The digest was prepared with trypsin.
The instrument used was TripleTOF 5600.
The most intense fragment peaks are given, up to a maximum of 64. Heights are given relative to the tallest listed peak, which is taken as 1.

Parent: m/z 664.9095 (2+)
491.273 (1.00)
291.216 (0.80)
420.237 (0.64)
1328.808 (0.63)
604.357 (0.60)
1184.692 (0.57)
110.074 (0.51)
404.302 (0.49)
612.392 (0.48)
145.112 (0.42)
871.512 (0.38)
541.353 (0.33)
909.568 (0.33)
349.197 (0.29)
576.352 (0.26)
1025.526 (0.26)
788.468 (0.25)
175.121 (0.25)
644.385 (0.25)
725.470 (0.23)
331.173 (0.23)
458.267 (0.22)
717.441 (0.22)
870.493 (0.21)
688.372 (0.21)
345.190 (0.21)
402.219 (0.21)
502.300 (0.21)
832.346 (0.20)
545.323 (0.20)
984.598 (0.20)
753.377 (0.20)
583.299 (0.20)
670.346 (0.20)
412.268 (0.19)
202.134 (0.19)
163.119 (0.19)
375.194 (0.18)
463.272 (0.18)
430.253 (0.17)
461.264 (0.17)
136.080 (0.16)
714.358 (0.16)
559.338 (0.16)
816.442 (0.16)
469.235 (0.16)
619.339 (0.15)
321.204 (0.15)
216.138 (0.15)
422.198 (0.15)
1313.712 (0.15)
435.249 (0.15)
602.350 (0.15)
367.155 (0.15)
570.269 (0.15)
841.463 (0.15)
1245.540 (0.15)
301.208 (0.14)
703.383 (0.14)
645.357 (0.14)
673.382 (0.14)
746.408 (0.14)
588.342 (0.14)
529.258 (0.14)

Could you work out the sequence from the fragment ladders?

Precursor m/z = 664.9095, charge = 2+, neutral mass = 1327.804 Da.

y series, read from the C-terminus, beginning at water plus a proton (19.018):
y1 291.216: +272.198 = K(+144.10)
y2 404.302: +113.086 = L/I
y3 541.353: +137.051 = H
y4 612.392: +71.039 = A
y5 725.470: +113.078 = L/I
Mass difference, last y ion to MH+: 603.34 = residues left unassigned

Take a proton (1.007) as the start and read the b series from the N-terminus:
b1 202.134: +201.127 = G with the terminal +144.10
b2 349.197: +147.063 = F
b3 420.237: +71.040 = A
b4 491.273: +71.036 = A
b5 604.357: +113.084 = L/I
b6 717.441: +113.084 = L/I
b7 788.468: +71.027 = A
Remainder from the last b ion to MH+ minus water: 522.33 = residues left unassigned

Answer: the peptide is [+144.1021]-GFAALIAHLK[+144.1021], with calculated mass 1327.822 Da. Caveat: nothing in these steps tells L from I.

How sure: secure
Fragment annotation: 291.216 = y1, 404.302 = y2, 541.353 = y3, 612.392 = y4, 725.470 = y5, 202.134 = b1, 349.197 = b2, 420.237 = b3, 491.273 = b4, 604.357 = b5, 717.441 = b6, 788.468 = b7, 463.272 = b8²⁺, 402.219 = b3-H2O, 321.204 = a2, 110.074 = immonium H